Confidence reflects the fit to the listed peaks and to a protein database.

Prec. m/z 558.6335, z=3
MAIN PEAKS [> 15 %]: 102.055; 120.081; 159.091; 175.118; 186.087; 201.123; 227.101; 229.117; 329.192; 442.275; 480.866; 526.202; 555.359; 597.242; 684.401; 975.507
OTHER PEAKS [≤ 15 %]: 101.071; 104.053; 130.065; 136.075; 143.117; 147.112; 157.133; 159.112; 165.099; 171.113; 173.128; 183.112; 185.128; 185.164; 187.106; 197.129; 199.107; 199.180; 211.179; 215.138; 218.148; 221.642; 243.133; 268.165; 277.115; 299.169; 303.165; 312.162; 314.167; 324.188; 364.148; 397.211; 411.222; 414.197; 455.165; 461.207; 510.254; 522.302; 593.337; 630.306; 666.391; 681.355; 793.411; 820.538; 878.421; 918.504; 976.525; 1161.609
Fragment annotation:
y1 +R	175.118
y3 +PG	329.192
y3²⁺	165.099
y4 +L	442.275
y4²⁺	221.642
y5 +I	555.359
y6 +E	684.401
y8 +SF	918.504
y11 +SVG	1161.609
b2 +DL	229.117
b4 +GQ	414.197
y3-NH3	312.162
y6-H2O	666.391
b7-H2O	681.355
a2	201.123
int(LG-CO)	143.117
int(VS-CO)	159.112
int(LG)	171.113
int(GQ)	186.087
int(VS)	187.106
int(EI-CO)	215.138
int(EI)	243.133
int(LPG)	268.165
int(FE)	277.115
int(LGQ)	299.169
int(SFE)	364.148
imm. Q	101.071
imm. E	102.055
imm. F	120.081
Peptide call: DLGQVSVGSFEILPGR (prob. 99%)
Chemical formula: C74H120N20O24
Mass error: +0.1 ppm
Matched intensity: 68%
From protein: 3'-5' exoribonuclease HELZ2 (HELZ2, Q9BYK8)
Protein positions: 1097-1112
Organism: Homo sapiens
Neutral mass: 1672.879 Da
Stretches of unproven order: D1-L2, G3-Q4, S6-G8, S9-F10, P14-G15

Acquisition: The sample was obtained from Homo sapiens. Sample conditions: material: colorectal tissue, microdissected cells (FFPE); clinical group: cancer. For digestion, trypsin was used. For these spectra the fragmentation method was HCD.